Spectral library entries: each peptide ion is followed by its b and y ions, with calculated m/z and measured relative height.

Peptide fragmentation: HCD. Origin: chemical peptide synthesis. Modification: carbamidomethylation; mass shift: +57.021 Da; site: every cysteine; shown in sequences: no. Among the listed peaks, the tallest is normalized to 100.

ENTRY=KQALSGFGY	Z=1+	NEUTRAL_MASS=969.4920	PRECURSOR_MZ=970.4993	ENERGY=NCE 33
           Peak m/z  relative abundance          Annotation
            182.081                 9.0                 y1+
            239.103                25.0                 y2+
            257.161                35.0                 b2+
            328.198                57.0                 b3+
            386.171                25.0                 y3+
            441.282               100.0                 b4+
            443.193                11.0                 y4+
            528.314                59.0                 b5+
            530.225                24.0                 y5+
            585.336                37.0                 b6+
            643.309                20.0                 y6+
            732.404                95.0                 b7+
            789.425                40.0                 b8+
            842.404                13.0                 y8+

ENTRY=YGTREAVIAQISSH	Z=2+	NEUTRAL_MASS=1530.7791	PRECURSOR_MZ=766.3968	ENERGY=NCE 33
           Peak m/z  relative abundance          Annotation
            156.077               100.0                 y1+
            243.109                45.0                 y2+
            330.141                43.0                 y3+
            389.198                 2.0                b7++
            443.225                14.0                 y4+
            445.740                 6.0                b8++
            478.241                 3.0                 b4+
            481.259                 7.0                b9++
            545.288                 7.0               b10++
            571.283                 4.0                 y5+
            601.830                 1.0               b11++
            607.283                 2.0                 b5+
            642.321                 9.0                 y6+
            645.346                 1.0               b12++
            678.321                 4.0                 b6+
            755.405                 5.0                 y7+
            777.389                21.0                 b7+
            854.473                 1.0                 y8+
            890.473                23.0                 b8+
            961.510                20.0                 b9+
           1054.553                 1.0                y10+
           1089.569                37.0                b10+
           1202.653                14.0                b11+
           1289.685                14.0                b12+
           1376.717                17.0                b13+

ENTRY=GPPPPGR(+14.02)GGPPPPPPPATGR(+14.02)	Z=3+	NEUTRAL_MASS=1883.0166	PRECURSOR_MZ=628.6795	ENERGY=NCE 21
           Peak m/z  relative abundance          Annotation
            155.081                26.0                 b2+
            252.134                12.0                 b3+
            349.187                 1.0                 b4+
            403.730                 1.0                y8++
            442.741                 5.0               b10++
            452.256                 3.0                y9++
            491.267                 9.0               b11++
            500.782                 7.0               y10++
            539.793                13.0               b12++
            549.309                 5.0               y11++
            588.320                 7.0               b13++
            612.346                 1.0                 y6+
            636.846                 1.0               b14++
            709.399                 6.0                 y7+
            768.426                 8.0               y16++
            787.421                 2.0                 b9+
            806.452                 8.0                 y8+
            816.952                55.0               y17++
            865.478               100.0               y18++
            884.474                 2.0                b10+
            903.505                 5.0                 y9+

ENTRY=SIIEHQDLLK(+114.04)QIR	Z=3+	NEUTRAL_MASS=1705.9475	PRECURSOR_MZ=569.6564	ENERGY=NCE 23
           Peak m/z  relative abundance          Annotation
            175.119                 4.0                 y1+
            201.123                17.0                 b2+
            288.203                 3.0                 y2+
            314.207                 2.0                 b3+
            329.703                 5.0                y4++
            386.245                 6.0                y5++
            412.201                 2.0                b7++
            416.262                 9.0                 y3+
            442.787                 7.0                y6++
            468.743                 3.0                b8++
            525.285                 1.0                b9++
            564.330                 7.0                y8++
            632.860                10.0                y9++
            646.354                 4.0               b10++
            658.399                16.0                 y4+
            697.381                16.0               y10++
            708.367                 1.0                 b6+
            710.383                 2.0               b11++
            753.923               100.0               y11++
            766.925                 2.0               b12++
            771.484                 7.0                 y5+
            810.465                 1.0               y12++
            823.394                 8.0                 b7+
            936.479                 9.0                 b8+
            999.595                 1.0                 y7+
           1049.563                 4.0                 b9+

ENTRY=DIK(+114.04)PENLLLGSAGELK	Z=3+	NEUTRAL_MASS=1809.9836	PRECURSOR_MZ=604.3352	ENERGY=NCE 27
           Peak m/z  relative abundance          Annotation
            147.113                 7.0                 y1+
            229.118                 9.0                 b2+
            260.197                 6.0                 y2+
            387.721                 7.0                y8++
            406.201                 4.0                b6++
            446.261                 6.0                 y4+
            462.743                12.0                b7++
            471.256                19.0                 b3+
            517.298                 5.0                 y5+
            519.285                 5.0                b8++
            575.827                 2.0                b9++
            604.330                75.0                 y6+
            661.352               100.0                 y7+
            670.875                10.0               y13++
            697.352                 6.0                 b5+
            774.436                80.0                 y8+
            791.944                20.0               y14++
            811.394                14.0                 b6+
            887.520                17.0                 y9+
            924.479                39.0                 b7+
           1037.563                24.0                 b8+

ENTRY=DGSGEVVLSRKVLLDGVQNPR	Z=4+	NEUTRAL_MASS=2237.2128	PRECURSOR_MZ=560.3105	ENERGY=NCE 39
           Peak m/z  relative abundance          Annotation
            136.589                 1.0                y2++
            173.056                48.0                 b2+
            175.119                57.0                 y1+
            257.640                 2.0                y4++
            260.088                 8.0                 b3+
            272.172                59.0                 y2+
            317.109                 2.0                 b4+
            386.215                38.0                 y3+
            446.152                 5.0                 b5+
            514.273               100.0                 y4+
            532.318                 1.0              y14+++
            545.220                 3.0                 b6+
            565.341                 2.0              y15+++
            613.342                11.0                 y5+
            614.338                 4.0               b12++
            641.378                 2.0              y17+++
            660.385                 3.0              y18+++
            670.363                67.0                 y6+
            689.395                 6.0              y19+++
            697.915                 2.0               y12++
            727.422                 2.0               b14++
            741.431                19.0               y13++
            785.390                44.0                 y7+
            797.973                33.0               y14++
            847.507                36.0               y15++
            897.041                13.0               y16++
            898.474                19.0                 y8+
            961.563                 3.0               y17++
           1011.558                12.0                 y9+
           1110.627                 5.0                y10+
           1238.722                 2.0                y11+

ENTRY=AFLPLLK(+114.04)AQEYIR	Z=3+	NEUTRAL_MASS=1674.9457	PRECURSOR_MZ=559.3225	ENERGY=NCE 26
           Peak m/z  relative abundance          Annotation
            175.119                 1.0                 y1+
            219.113                26.0                 b2+
            332.197                 8.0                 b3+
            451.266                 2.0                 y3+
            511.275                 3.0                y7++
            567.817                 4.0                y8++
            580.309                 4.0                 y4+
            624.359                 2.0                y9++
            672.885               100.0               y10++
            708.367                 3.0                 y5+
            729.427                25.0               y11++
            779.405                 4.0                 y6+
            802.962                 1.0               y12++
           1021.543                 2.0                 y7+
           1134.627                 2.0                 y8+

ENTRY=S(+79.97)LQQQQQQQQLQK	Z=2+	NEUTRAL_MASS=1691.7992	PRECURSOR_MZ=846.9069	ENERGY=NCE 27
           Peak m/z  relative abundance          Annotation
            147.113                40.0                 y1+
            275.171                49.0                 y2+
            388.255                50.0                 y3+
            409.148                14.0                 b3+
            516.314                48.0                 y4+
            537.207                16.0                 b4+
            642.836                37.0               y10++
            644.373                41.0                 y5+
            665.265                16.0                 b5+
            706.866                33.0               y11++
            772.431                45.0                 y6+
            900.490                85.0                 y7+
           1028.548                76.0                 y8+
           1156.607                72.0                 y9+
           1284.666               100.0                y10+

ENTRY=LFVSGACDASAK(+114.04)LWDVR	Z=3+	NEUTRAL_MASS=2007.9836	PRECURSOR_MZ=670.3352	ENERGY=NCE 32
           Peak m/z  relative abundance          Annotation
            175.119                25.0                 y1+
            261.160               100.0                 b2+
            274.187                86.0                 y2+
            360.228                 5.0                 b3+
            389.214                28.0                 y3+
            501.280                 3.0                y7++
            504.282                 4.0                 b5+
            575.294                45.0                 y4+
            580.315                 4.0                y9++
            688.378                49.0                 y5+
            717.856                12.0               b13++
            753.362                 6.0               y12++
            781.873                 9.0               y13++
            825.389                25.0               y14++
            874.923                12.0               y15++
            930.516                35.0                 y6+
           1001.553                34.0                 y7+
           1088.585                55.0                 y8+
           1159.622                28.0                 y9+
           1274.649                27.0                y10+
           1434.679                15.0                y11+

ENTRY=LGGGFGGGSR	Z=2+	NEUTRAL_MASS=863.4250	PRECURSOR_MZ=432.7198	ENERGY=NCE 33
           Peak m/z  relative abundance          Annotation
            171.113                19.0                 b2+
            175.119                20.0                 y1+
            228.134                 6.0                 b3+
            285.156                 3.0                 b4+
            290.646                 4.0                y6++
            319.172                 2.0                 y3+
            376.194                11.0                 y4+
            433.215                64.0                 y5+
            580.284                16.0                 y6+
            637.305                14.0                 y7+
            694.327                42.0                 y8+
            751.348               100.0                 y9+

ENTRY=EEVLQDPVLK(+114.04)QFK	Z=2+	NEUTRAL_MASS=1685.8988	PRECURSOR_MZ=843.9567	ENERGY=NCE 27
           Peak m/z  relative abundance          Annotation
            147.113                 4.0                 y1+
            259.092                31.0                 b2+
            294.181                 7.0                 y2+
            358.161                46.0                 b3+
            422.240                 8.0                 y3+
            471.245                13.0                 b4+
            487.295                 4.0                y7++
            599.304                 9.0                 b5+
            608.838                 6.0                y9++
            664.378                12.0                 y4+
            665.380                19.0               y10++
            714.330                10.0                 b6+
            714.914                 8.0               y11++
            777.462                13.0                 y5+
            973.583               100.0                 y7+
           1088.610                73.0                 y8+
           1216.668                41.0                 y9+
           1329.753                30.0                y10+

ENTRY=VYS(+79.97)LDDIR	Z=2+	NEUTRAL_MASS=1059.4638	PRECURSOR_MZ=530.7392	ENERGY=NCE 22
           Peak m/z  relative abundance          Annotation
            175.119                13.0                 y1+
            263.139                47.0                 b2+
            288.203                50.0                 y2+
            430.137                16.0                 b3+
            481.205                39.0                y7++
            518.257                17.0                 y4+
            631.341                18.0                 y5+
            798.339               100.0                 y6+
            961.403                25.0                 y7+

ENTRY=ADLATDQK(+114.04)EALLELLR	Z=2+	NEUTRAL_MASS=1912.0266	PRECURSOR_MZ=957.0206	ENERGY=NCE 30
           Peak m/z  relative abundance          Annotation
            175.119                39.0                 y1+
            288.203                21.0                 y2+
            300.155                69.0                 b3+
            371.193                29.0                 b4+
            401.287                39.0                 y3+
            472.240                17.0                 b5+
            530.330                58.0                 y4+
            587.267                23.0                 b6+
            643.414                55.0                 y5+
            715.326                 8.0                 b7+
            721.404                14.0               y11++
            756.498                46.0                 y6+
            771.928                29.0               y12++
            807.446                31.0               y13++
            827.535                63.0                 y7+
            863.989                18.0               y14++
            956.578               100.0                 y8+
           1198.715                62.0                 y9+
           1326.774                30.0                y10+
           1441.801                43.0                y11+
           1542.849                24.0                y12+
           1613.886                11.0                y13+